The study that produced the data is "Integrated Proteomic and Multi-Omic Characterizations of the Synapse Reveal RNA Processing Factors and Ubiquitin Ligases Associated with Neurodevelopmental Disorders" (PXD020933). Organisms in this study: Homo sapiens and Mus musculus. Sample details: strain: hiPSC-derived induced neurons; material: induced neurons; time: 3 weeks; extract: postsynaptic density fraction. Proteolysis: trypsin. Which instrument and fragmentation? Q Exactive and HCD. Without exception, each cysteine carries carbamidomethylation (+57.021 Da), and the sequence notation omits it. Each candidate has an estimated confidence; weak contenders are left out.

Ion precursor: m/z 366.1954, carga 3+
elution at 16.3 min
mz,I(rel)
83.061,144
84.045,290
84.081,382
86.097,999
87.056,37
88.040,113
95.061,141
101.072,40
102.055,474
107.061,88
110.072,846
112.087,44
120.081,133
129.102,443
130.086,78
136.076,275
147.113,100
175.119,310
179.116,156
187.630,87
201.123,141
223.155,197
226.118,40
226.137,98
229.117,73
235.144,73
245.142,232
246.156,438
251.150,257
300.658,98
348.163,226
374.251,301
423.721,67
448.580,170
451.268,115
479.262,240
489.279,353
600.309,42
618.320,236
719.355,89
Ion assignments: 175.119 (y1 +R); 246.156 (y2 +A); 374.251 (y3 +K); 187.630 (y3^2+); 489.279 (y4 +D); 245.142 (y4^2+); 618.320 (y5 +E); 423.721 (y7^2+ +DI); 251.150 (b2 +HL); 479.262 (b4 +DI); 179.116 (y3-NH3^2+); 600.309 (y5-H2O); 300.658 (y5-H2O^2+); 223.155 (a2); 451.268 (a4); 201.123 (internal LD-CO); 229.117 (internal LD); 84.045 (E-H2O immonium); 84.081 (K-NH3 immonium); 86.097 (L/I immonium); 88.040 (D immonium); 102.055 (E immonium); 110.072 (H immonium); 112.087 (R-NH3 immonium)
Candidates:
#1 HLDIEDKAR: secure
PTMs: none
Elemental formula: C46H77N15O16
Bond coverage: 6 of 8
Source protein: Coiled-coil-helix-coiled-coil-helix domain containing 3 (Chchd3, D3Z0L4)
Position in protein: 122-130
Neutral mass: 1095.564 Da